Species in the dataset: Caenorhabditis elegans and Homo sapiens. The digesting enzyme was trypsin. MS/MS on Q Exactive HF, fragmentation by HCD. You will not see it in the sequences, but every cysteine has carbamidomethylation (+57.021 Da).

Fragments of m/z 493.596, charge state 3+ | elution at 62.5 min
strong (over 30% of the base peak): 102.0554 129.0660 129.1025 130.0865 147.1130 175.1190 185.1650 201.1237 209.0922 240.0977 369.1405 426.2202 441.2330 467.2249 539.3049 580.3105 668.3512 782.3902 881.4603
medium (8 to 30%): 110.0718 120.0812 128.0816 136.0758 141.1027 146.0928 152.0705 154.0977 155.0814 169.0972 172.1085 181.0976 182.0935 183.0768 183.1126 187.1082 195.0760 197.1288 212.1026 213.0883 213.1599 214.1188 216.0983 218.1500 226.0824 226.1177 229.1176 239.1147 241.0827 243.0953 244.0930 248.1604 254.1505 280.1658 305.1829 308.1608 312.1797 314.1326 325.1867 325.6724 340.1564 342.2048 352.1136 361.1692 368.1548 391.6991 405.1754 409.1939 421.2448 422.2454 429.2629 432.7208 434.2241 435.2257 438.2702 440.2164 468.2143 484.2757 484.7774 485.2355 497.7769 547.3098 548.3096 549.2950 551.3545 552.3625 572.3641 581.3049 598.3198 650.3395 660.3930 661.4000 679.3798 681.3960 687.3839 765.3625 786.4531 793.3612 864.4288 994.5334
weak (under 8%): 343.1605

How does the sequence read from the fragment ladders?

The precursor sits at m/z 493.596 with charge 3+, so the neutral mass is 1477.766 Da.

Reading the y ions from the C-terminus, with water plus a proton (19.018) as the start:
y1 175.1190: +156.1012 = R
y2 312.1797: +137.0607 = H
y3 426.2202: +114.0405 = N
y4 539.3049: +113.0847 = L/I
y5 668.3512: +129.0463 = E
y6 782.3902: +114.0390 = N
y7 881.4603: +99.0701 = V
From the last y ion to the whole peptide (MH+): 597.31 = a stretch of undetermined residues

We read the b series from the N-terminus, starting from a proton (1.007):
b 485.2355: +484.2282 = a stretch of undetermined residues
b 598.3198: +113.0843 = L/I

Sequence with mass gaps: [gap 484.2282]LVNELNHR. L = Leu or Ile.

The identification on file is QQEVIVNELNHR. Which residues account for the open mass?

QQEV accounts for the 484.2282 gap (calc. 484.228).
Calculated mass 1477.764 Da; observed 1477.766 Da.

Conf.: confident, 99%
Peak labels: {"y1": 175.1190, "y2": 312.1797, "y3": 426.2202, "y4": 539.3049, "y5": 668.3512, "y6": 782.3902, "y6^2": 391.6991, "y7": 881.4603, "y7^2": 441.2330, "y8^2": 497.7769, "y9^2": 547.3098, "b4": 485.2355, "b5": 598.3198, "y3-17": 409.1939, "y5-18": 650.3395, "y5-18^2": 325.6724, "y6-17": 765.3625, "y7-17": 864.4288, "y7-17^2": 432.7208, "b2-18": 239.1147, "b2-17": 240.0977, "b3-18": 368.1548, "b3-17": 369.1405, "b4-18": 467.2249, "b4-17": 468.2143, "b5-18": 580.3105, "b6-18": 679.3798, "int. VI-28": 185.1650, "int. EV-28": 201.1237, "int. VI": 213.1599, "int. VN": 214.1188, "int. NE-28": 216.0983, "int. NE-18": 226.0824, "int. EV": 229.1176, "int. NE": 244.0930, "int. EVI": 342.2048, "int. VNE": 343.1605, "immonium E": 102.0554, "immonium H": 110.0718}